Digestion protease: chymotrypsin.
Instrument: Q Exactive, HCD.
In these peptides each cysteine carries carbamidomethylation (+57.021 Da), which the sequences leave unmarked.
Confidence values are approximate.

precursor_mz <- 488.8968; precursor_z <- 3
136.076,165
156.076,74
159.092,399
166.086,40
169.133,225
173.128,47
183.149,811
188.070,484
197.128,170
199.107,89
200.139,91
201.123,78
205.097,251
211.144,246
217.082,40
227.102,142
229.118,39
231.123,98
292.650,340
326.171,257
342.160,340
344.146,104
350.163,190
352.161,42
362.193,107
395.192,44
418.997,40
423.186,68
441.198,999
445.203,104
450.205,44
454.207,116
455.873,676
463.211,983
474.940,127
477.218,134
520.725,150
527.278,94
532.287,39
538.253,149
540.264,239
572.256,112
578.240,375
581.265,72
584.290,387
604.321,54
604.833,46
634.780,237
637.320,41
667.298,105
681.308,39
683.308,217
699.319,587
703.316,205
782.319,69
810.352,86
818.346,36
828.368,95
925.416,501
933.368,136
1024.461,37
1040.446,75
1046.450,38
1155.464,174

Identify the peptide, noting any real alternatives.
VPIDDPEDGGKHW
Confidence in the match: 99%

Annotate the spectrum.
immonium W = 159.092, a2 = 169.133, int PI-CO = 183.149, b2 = 197.128, int PE-CO = 199.107, int ID-CO = 201.123, y1 = 205.097, int PI = 211.144, int PE = 227.102, int ID = 229.118, y5^2 = 292.650, int PID = 326.171, y2 = 342.160, int IDD = 344.146, y6^2 = 350.163, int PIDD = 441.198, y8-H2O^2 = 454.207, y12^3 = 455.873, y8^2 = 463.211, y9^2 = 520.725, y4 = 527.278, int PIDDP = 538.253, b5 = 540.264, y10^2 = 578.240, y5 = 584.290, y11^2 = 634.780, b6 = 637.320, y6-H2O = 681.308, y12^2 = 683.308, y6 = 699.319, y7-H2O = 810.352, y7 = 828.368, y8 = 925.416, y9 = 1040.446, y10 = 1155.464